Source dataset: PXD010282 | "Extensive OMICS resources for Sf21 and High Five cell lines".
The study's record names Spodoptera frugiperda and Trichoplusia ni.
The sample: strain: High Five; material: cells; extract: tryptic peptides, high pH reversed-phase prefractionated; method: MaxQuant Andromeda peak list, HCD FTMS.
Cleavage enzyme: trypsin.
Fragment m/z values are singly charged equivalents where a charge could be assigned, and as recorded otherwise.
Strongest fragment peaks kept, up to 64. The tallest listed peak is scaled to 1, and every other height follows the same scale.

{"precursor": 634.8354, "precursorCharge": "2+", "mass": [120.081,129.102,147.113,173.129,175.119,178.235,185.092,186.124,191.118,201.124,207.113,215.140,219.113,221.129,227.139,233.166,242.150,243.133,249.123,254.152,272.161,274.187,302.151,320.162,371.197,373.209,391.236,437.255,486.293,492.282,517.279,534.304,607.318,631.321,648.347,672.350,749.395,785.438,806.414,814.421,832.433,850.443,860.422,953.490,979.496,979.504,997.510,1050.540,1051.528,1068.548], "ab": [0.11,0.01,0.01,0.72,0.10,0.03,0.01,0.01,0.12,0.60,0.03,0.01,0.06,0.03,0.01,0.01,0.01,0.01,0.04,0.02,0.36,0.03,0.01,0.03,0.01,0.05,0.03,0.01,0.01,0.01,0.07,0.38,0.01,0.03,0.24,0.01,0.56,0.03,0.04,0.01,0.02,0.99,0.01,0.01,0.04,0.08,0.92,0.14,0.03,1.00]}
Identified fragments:
mz,ion
175.119,y1
274.187,y2
437.255,y3
534.304,y4
648.347,y5
749.395,y6
850.443,y7
997.510,y8
1068.548,y9
201.124,b2
272.161,b3
517.279,y4-NH3
631.321,y5-NH3
979.496,y8-H2O
1050.540,y9-H2O
1051.528,y9-NH3
254.152,b3-H2O
173.129,a2
191.118,int(AF-CO)
219.113,int(AF)
221.129,int(FT-CO)
249.123,int(FT)
302.151,int(AFT-H2O)
320.162,int(AFT)
120.081,F immonium
Sequences that fit:
1) SLAFTTNPYVR (0.99)
Modified residues: none
Molecular formula: C58H89N15O17
Mass error: +0.1 ppm
Explained intensity: 93%
Backbone bonds with an ion: 9 of 10
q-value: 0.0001
Organism: Trichoplusia ni
Precursor neutral mass: 1267.656 Da